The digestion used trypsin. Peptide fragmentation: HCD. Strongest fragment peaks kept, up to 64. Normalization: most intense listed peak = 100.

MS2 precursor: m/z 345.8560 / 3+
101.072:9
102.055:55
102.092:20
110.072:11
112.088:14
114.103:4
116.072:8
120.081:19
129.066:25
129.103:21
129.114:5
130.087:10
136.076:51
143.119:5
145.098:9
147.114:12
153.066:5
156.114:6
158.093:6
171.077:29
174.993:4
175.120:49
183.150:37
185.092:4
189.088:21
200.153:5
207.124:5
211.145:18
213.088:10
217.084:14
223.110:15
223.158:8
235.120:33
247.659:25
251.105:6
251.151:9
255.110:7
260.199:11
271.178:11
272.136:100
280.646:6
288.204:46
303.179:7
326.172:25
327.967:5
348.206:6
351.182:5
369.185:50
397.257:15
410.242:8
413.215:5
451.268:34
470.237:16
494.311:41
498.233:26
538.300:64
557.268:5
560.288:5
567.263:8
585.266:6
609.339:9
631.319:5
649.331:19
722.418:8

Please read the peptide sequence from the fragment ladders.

Precursor neutral mass is 1034.546 Da (m/z 345.8560, charge state 3+).

y ladder (C-terminus first), start = water + proton (19.018):
y1 147.114: +128.096 = K
y2 260.199: +113.085 = L/I
y3 397.257: +137.058 = H
y4 494.311: +97.054 = P
y5 609.339: +115.028 = D
y6 722.418: +113.079 = L/I
From the last y ion up to MH+: 313.14 = an open gap

That gives [gap 313.14]LDPHLK; these steps do not settle the rest. Leu and Ile weigh the same, so both are written L.

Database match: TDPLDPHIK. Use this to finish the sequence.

313.14 = TDP (calculated 313.127)
Calculated mass 1034.540 Da; observed 1034.546 Da.

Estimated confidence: 99%
Labelled peaks: 110.07 imm(H) | 129.10 y1-H2O | 130.09 y1-NH3 | 147.11 y1 | 189.09 a2 | 217.08 b2 | 247.66 y4 2+ | 260.20 y2 | 397.26 y3 | 410.24 y7 2+ | 494.31 y4 | 609.34 y5 | 722.42 y6